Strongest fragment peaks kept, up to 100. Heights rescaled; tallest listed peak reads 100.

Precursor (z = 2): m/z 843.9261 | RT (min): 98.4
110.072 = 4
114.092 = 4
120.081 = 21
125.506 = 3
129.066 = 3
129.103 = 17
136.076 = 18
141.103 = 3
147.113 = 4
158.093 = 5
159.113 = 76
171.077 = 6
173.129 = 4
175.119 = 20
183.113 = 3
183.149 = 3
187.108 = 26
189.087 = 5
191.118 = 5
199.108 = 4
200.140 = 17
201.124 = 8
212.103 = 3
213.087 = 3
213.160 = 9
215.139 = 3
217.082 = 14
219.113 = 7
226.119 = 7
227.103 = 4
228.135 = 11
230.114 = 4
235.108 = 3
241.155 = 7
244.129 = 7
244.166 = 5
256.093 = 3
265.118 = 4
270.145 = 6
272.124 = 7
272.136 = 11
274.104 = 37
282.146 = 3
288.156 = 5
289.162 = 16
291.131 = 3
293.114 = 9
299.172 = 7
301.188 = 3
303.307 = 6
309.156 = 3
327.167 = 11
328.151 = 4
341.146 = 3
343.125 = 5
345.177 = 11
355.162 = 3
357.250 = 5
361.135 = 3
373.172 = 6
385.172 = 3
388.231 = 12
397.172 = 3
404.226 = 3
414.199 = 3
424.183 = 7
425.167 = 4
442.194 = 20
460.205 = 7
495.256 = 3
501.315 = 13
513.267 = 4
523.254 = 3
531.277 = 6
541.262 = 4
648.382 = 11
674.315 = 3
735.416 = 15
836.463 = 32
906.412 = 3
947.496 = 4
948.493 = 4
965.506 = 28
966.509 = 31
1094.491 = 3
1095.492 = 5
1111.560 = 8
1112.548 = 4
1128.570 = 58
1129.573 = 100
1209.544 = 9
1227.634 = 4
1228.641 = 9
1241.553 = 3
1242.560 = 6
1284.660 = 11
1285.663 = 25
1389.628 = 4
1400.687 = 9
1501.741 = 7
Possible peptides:
1. SVTDGVYETSFLVNR (confidence 0.99)
Mods: none
Formula: C74H115N19O26
Monoisotopic mass: 1685.8261 Da
Precursor error: +6.9 ppm
Intensity explained: 57%
Bonds covered: 13 of 14
Residues the ladder does not order: S1-V2
Peak assignments:
- imm. F, 120.081
- imm. Y, 136.076
- y1-NH3, 158.093
- a2, 159.113
- internal TS-H2O, 171.077
- internal VT-CO, 173.129
- y1, 175.119
- internal VT-H2O, 183.113
- b2, 187.108
- internal TS, 189.087
- internal VT, 201.124
- internal LV, 213.160
- internal TD, 217.082
- internal SF, 235.108
- internal TDG-H2O, 256.093
- internal YE-CO, 265.118
- b3-H2O, 270.145
- internal DGV, 272.124
- y2-NH3, 272.136
- internal TDG, 274.104
- b3, 288.156
- y2, 289.162
- internal YE, 293.114
- internal VTDG, 373.172
- b4-H2O, 385.172
- y3, 388.231
- b5-H2O, 442.194
- b5, 460.205
- y4, 501.315
- b6-H2O, 541.262
- y5, 648.382
- y6, 735.416
- y7, 836.463
- y8-H2O, 947.496
- y8-H2O isotope, 948.493
- y8, 965.506
- y8 isotope, 966.509
- y9, 1128.570
- y10, 1227.634
- y11, 1284.660

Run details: The biological material was derived from Mus musculus. Experimental condition: strain: C57BL/6J; material: isolated lung alveolar type 2 cells; genotype: Sftpc I73T knock-in with Emc3 deletion in AT2 cells (I73T/CreERT;Emc3 flox/flox). Proteins were subjected to digestion with trypsin. Tandem mass spectra were obtained on Q Exactive HF by means of HCD fragmentation.